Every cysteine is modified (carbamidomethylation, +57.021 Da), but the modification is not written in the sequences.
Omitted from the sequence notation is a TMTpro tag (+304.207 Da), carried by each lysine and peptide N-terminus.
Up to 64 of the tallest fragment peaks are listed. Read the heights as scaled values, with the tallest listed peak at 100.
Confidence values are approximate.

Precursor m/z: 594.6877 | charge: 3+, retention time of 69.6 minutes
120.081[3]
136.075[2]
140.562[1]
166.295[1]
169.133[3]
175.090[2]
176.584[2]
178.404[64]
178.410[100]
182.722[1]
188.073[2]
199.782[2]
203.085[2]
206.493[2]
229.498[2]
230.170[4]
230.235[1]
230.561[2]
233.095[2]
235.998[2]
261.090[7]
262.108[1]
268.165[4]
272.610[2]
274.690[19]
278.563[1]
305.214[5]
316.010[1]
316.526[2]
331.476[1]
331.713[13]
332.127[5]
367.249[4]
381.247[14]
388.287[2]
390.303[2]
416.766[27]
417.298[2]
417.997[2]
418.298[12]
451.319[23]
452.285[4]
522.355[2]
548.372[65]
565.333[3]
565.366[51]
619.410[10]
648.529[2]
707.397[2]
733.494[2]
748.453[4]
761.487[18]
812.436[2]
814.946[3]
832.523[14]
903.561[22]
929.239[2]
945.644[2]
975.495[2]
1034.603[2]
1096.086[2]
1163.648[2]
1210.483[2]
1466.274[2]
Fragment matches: 451.319 = y1+ +K, 548.372 = y2+ +P, 274.690 = y2++, 619.410 = y3+ +A, 748.453 = y4+ +E, 418.298 = b1+ +L, 565.366 = b2+ +F, 761.487 = b4+ +PV, 832.523 = b5+ +A, 903.561 = b6+ +A, 1034.603 = b7+ +M, 1163.648 = b8+ +E, 390.303 = a1+, 733.494 = a4+, 175.090 = internal AM-CO, 203.085 = internal AM, 233.095 = internal ME-CO, 261.090 = internal ME, 268.165 = internal PVA, 332.127 = internal AME, 120.081 = imm(F), 305.214 = tag ion
Best candidate: LFPVAAMEAPK (prob. 0.99)
Mods: only the fixed ones | Calculated mass: 1781.0407 Da | Share of listed intensity explained: 49% | Bond coverage: 9 of 10 | Taxon: Homo sapiens | Order taken from the database: P3-V4

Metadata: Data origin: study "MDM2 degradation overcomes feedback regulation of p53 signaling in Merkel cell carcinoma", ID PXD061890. The biological source of the sample is Homo sapiens. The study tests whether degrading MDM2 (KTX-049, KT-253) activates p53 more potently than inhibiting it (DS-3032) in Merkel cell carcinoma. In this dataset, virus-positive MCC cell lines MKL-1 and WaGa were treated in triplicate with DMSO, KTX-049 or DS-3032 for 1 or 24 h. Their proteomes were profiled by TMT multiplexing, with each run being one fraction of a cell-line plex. The sample was digested using trypsin. The mass spectrometer used was Orbitrap Fusion Lumos, with HCD as the fragmentation method.